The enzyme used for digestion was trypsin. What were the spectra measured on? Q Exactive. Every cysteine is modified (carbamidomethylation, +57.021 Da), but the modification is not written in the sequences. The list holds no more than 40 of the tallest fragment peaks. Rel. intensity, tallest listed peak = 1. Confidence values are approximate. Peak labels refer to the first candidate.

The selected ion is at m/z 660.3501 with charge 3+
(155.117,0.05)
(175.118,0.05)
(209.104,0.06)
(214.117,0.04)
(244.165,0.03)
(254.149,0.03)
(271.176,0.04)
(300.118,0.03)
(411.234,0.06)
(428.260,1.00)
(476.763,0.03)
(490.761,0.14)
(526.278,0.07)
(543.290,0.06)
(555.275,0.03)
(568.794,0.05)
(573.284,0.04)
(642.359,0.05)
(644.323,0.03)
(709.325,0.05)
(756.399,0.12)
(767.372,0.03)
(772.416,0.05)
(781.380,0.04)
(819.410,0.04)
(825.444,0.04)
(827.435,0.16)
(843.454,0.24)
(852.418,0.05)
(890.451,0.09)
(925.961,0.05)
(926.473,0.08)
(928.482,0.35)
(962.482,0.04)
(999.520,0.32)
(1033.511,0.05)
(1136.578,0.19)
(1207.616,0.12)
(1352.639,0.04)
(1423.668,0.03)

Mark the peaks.
y1 = 175.118; internal AH = 209.104; internal NV = 214.117; b3-NH3 = 254.149; b3 = 271.176; y4-NH3 = 411.234; y4 = 428.260; b10^2 = 490.761; b11^2 = 526.278; y5 = 543.290; y11^2 = 568.794; y6 = 642.359; y7 = 756.399; b8 = 772.416; y16^2 = 819.410; b9-H2O = 825.444; y8 = 827.435; b9 = 843.454; y18^2 = 890.451; y19^2 = 925.961; y9 = 928.482; y10 = 999.520; y11 = 1136.578; y12 = 1207.616

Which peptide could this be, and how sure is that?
{"KAAADTTLAHATANVDPVGR": 0.99}

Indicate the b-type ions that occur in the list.
b3, b8, b9, b10 and b11.